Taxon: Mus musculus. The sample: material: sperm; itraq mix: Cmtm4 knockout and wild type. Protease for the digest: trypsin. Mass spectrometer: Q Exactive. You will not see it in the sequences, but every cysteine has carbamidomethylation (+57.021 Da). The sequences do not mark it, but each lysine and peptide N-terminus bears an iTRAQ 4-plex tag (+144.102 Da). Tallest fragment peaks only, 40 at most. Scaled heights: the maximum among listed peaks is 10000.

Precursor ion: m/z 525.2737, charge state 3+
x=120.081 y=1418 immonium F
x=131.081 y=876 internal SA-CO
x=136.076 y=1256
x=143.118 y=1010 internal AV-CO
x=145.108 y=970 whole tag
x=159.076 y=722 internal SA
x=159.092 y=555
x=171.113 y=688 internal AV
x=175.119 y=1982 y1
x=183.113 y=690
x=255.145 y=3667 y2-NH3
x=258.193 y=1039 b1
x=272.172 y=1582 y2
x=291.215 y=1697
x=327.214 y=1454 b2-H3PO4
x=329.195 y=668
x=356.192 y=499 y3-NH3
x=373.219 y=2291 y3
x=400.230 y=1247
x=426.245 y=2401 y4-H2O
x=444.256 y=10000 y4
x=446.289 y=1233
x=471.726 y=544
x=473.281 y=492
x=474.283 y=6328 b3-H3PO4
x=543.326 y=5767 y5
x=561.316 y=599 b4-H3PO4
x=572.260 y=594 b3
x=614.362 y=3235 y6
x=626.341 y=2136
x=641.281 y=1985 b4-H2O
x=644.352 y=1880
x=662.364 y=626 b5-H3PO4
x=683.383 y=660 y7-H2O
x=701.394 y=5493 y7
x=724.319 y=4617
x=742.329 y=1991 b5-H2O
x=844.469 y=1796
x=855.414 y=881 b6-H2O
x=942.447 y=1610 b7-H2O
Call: IS[Phospho]FSTLSAVATPR - almost certain
Formula: C64[13C]3H113N17[15N]O23P | Precursor mass error: -2.7 ppm | Intensity explained: 76% | Backbone bonds with an ion: 9 of 12 | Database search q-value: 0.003 | Protein's organism: Mus musculus | Residues the ladder does not order: S2-F3, S4-L6